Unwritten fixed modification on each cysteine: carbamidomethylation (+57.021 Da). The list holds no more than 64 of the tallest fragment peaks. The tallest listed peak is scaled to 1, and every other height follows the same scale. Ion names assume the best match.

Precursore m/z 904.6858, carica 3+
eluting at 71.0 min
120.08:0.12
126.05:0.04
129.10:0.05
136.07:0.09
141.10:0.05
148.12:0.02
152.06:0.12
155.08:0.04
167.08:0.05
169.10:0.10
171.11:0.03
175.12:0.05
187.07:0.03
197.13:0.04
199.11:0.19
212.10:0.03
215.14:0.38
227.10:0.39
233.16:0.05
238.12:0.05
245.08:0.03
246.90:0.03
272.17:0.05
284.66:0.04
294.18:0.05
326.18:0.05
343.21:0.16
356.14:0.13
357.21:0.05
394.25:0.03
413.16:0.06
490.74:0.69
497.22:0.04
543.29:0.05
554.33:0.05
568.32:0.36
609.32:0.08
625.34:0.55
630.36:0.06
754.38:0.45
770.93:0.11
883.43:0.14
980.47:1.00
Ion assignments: 120.08 = Imm-F; 155.08 = int(GP); 175.12 = y1; 187.07 = int(EG); 197.13 = int(VP); 199.11 = int(PE-CO); 212.10 = int(GPG); 227.10 = int(PE); 233.16 = a2; 245.08 = int(DE); 284.66 = y6²⁺; 326.18 = y3-NH3; 343.21 = y3; 356.14 = int(PEE); 413.16 = int(PEEG); 490.74 = y10²⁺; 568.32 = y6; 625.34 = y7; 754.38 = y8; 883.43 = y9; 980.47 = y10
Call: LFPEFDDS(+79.97)DY(+79.97)DEVPEEGPGAPAR (0.90)
Theoretical neutral mass: 2711.0354 Da; Precursor mass error: +0.1 ppm; Bond coverage: 7 of 22; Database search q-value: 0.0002; Taxon: Homo sapiens; Measured neutral mass: 2711.036 Da; Order not shown by the fragments: L1-V13, P18-A20, P21-A22

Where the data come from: The sample was taken from Homo sapiens. The enzyme used for digestion was trypsin. For these measurements the instrument was Q Exactive Plus.